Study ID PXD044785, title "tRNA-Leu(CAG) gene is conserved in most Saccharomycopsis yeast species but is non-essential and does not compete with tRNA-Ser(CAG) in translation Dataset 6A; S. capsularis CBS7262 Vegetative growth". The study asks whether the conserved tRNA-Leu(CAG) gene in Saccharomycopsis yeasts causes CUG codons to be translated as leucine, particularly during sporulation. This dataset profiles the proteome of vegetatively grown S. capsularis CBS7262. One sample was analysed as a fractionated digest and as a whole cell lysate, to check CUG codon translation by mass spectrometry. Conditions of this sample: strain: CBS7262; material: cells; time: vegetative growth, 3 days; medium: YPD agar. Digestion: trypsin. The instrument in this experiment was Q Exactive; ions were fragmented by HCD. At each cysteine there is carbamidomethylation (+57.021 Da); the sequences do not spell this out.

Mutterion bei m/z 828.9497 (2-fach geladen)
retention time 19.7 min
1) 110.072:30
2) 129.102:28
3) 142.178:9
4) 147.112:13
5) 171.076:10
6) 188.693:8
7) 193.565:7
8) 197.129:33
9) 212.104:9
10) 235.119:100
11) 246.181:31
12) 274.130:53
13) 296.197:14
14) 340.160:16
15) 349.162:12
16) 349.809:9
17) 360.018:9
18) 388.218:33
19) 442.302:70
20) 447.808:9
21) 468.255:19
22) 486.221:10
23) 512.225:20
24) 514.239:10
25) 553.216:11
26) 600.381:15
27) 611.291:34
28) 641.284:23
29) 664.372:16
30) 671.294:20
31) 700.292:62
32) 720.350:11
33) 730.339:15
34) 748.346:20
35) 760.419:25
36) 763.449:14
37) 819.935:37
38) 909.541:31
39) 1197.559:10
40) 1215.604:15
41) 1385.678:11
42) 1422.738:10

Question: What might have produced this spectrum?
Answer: HPGGHYVPNQKPVVK
How sure: confident
Other contenders: none

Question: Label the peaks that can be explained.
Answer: H immonium (110.072) | y1-18 (129.102) | y1 (147.112) | int. VP (197.129) | int. PN (212.104) | b2 (235.119) | y2 (246.181) | b3-18 (274.130) | int. PVV (296.197) | int. PNQ (340.160) | b4 (349.162) | y4 (442.302) | int. PNQK (468.255) | b5 (486.221) | int. PGGHY (512.225) | int. PGGHYV (611.291) | int. PNQKPV (664.372) | b7-18 (730.339) | b7 (748.346) | y14(2+) (760.419) | precursor-18(2+) (819.935) | y8 (909.541) | b11 (1215.604)

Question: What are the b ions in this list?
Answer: b2, b4, b5, b7 and b11.

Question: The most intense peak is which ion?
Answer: m/z 235.119 is assigned as b2, that is, the first 2 residues (HP), charge 1+.